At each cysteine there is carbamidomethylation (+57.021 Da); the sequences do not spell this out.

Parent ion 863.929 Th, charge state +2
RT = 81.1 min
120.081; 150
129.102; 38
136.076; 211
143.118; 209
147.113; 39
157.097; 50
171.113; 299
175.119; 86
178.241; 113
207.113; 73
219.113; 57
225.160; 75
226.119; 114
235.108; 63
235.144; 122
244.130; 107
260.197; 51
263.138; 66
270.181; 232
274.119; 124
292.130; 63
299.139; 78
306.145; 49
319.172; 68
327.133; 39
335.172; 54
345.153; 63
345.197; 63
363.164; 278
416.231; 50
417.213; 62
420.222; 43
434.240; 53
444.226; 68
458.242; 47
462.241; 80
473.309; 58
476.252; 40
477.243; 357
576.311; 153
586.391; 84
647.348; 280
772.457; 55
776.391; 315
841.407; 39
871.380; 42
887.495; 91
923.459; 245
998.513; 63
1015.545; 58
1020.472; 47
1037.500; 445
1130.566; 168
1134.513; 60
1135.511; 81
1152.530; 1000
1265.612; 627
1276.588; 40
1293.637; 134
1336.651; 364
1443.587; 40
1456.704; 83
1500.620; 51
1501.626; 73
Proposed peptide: VGSFAIDNFEAVGTSGR
Probability: 0.99
Mods: none
Elemental formula: C75H115N21O26
Backbone bonds with an ion: 14 of 16
Neutral mass: 1725.843 Da
Termini: one end was not made by the enzyme
Residues whose order the peaks leave open: V1-G2, S15-G16
Assignments:
120.081; 150 = imm F
129.102; 38 = a2+
136.076; 211 = none
143.118; 209 = int(AV-CO)
147.113; 39 = none
157.097; 50 = b2+
171.113; 299 = int(AV)
175.119; 86 = y1+
178.241; 113 = none
207.113; 73 = int(SF-CO)
219.113; 57 = int(FA)
225.160; 75 = none
226.119; 114 = b3-H2O+
235.108; 63 = int(SF)
235.144; 122 = none
244.130; 107 = b3+
260.197; 51 = none
263.138; 66 = none
270.181; 232 = none
274.119; 124 = int(GSF-H2O)
292.130; 63 = int(GSF)
299.139; 78 = none
306.145; 49 = int(SFA)
319.172; 68 = y3+
327.133; 39 = none
335.172; 54 = none
345.153; 63 = none
345.197; 63 = none
363.164; 278 = int(GSFA)
416.231; 50 = none
417.213; 62 = none
420.222; 43 = y4+
434.240; 53 = none
444.226; 68 = b5-H2O+
458.242; 47 = none
462.241; 80 = none
473.309; 58 = none
476.252; 40 = none
477.243; 357 = y5+
576.311; 153 = y6+
586.391; 84 = none
647.348; 280 = y7+
772.457; 55 = none
776.391; 315 = y8+
841.407; 39 = none
871.380; 42 = none
887.495; 91 = none
923.459; 245 = y9+
998.513; 63 = none
1015.545; 58 = none
1020.472; 47 = y10-NH3+
1037.500; 445 = y10+
1130.566; 168 = none
1134.513; 60 = b11-NH3+
1135.511; 81 = y11-NH3+
1152.530; 1000 = y11+
1265.612; 627 = y12+
1276.588; 40 = none
1293.637; 134 = none
1336.651; 364 = y13+
1443.587; 40 = none
1456.704; 83 = none
1500.620; 51 = none
1501.626; 73 = none

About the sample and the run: Material from Moorella thermoacetica ATCC 39073 was analysed. Protein cleavage by trypsin. The fragmentation method was HCD, and the measurements were made on Orbitrap Fusion Lumos.